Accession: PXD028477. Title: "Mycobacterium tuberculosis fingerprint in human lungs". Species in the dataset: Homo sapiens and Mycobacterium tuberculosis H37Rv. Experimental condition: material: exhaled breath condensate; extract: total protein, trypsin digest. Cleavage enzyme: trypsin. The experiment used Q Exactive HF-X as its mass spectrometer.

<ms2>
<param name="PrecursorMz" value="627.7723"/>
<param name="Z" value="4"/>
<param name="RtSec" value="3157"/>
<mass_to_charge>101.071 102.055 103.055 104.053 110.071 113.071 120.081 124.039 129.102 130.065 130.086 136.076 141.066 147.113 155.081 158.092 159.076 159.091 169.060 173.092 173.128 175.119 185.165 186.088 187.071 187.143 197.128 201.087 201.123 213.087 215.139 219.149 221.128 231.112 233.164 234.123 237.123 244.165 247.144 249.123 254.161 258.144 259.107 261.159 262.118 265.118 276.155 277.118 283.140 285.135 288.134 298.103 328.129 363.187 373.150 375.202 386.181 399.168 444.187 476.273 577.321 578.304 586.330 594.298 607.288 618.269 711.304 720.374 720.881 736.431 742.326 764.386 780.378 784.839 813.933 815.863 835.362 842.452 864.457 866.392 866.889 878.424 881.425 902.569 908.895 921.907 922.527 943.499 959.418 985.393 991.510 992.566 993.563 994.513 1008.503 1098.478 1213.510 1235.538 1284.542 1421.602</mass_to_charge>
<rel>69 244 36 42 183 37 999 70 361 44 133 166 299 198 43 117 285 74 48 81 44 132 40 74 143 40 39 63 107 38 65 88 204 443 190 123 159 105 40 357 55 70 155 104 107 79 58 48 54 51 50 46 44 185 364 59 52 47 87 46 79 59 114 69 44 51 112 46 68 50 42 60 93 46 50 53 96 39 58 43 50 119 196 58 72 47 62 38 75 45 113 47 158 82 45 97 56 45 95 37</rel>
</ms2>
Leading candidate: EFNAETFTFHADIC(+305.07)TLSEK
Confidence: 90%
Modified residues: glutathionylation on C14
Formula: C108H158N26O39S2
Mass error: -0.8 ppm
Protein match: Albumin (ALB, P02768)
Protein positions: 525-543
Observed mass: 2507.060 Da
Order not shown by the fragments: E1-F2, N3-E5
Fragment ions: y1 at 147.113; y2 at 276.155; y3 at 363.187; y4 at 476.273; y5 at 577.321; y6 at 985.393; y7 at 1098.478; y8 at 1213.510; y9 at 1284.542; y10 at 1421.602; y10^2 at 711.304; y11^2 at 784.839; y12^2 at 835.362; y13^2 at 908.895; y14^2 at 959.418; b2 at 277.118; y1-H2O at 129.102; y1-NH3 at 130.086; y2-H2O at 258.144; y3-H2O^2 at 173.092; b2-H2O at 259.107; b3-H2O at 373.150; b4-H2O at 444.187; a1 at 102.055; a2 at 249.123; int. TFH at 386.181; immonium H at 110.071; immonium F at 120.081